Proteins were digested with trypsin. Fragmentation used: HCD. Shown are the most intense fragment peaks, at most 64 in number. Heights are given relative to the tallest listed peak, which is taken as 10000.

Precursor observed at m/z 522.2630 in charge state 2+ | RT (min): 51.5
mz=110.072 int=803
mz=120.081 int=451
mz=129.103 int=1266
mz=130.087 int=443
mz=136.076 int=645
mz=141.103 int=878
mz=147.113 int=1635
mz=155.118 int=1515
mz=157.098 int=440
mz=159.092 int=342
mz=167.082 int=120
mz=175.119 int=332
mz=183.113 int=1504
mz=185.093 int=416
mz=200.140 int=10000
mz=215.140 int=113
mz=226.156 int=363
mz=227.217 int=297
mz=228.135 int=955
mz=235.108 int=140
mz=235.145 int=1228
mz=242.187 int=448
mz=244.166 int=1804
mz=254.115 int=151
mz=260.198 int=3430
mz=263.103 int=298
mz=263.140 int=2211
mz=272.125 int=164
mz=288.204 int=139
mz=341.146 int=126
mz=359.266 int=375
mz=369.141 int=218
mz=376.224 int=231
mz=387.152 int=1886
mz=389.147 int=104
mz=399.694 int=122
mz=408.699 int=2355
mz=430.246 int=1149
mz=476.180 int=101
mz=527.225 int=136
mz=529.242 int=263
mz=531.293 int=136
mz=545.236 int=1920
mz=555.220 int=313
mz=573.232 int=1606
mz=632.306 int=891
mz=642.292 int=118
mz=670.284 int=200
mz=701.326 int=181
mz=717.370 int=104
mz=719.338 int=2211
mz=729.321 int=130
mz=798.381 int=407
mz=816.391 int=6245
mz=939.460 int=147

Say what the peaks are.
147.113 y1 | 244.166 y2 | 430.246 y3 | 632.306 y5 | 719.338 y6 | 816.391 y7 | 408.699 y7++ | 228.135 b2 | 129.103 y1-H2O | 130.087 y1-NH3 | 226.156 y2-H2O | 701.326 y6-H2O | 798.381 y7-H2O | 399.694 y7-H2O++ | 200.140 a2 | 157.098 internal PS-CO | 167.082 internal PS-H2O | 185.093 internal PS | 254.115 internal PSS-H2O | 272.125 internal PSS | 387.152 internal PSSD | 389.147 internal SDW | 476.180 internal SSDW | 573.232 internal PSSDW | 670.284 internal PSSDWP | 159.092 Imm-W

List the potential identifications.
1) NIPSSDWPK [confident, 99%]

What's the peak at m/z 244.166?
Assignment for m/z 244.166: y2, i.e. the last 2 residues (PK), charge 1+.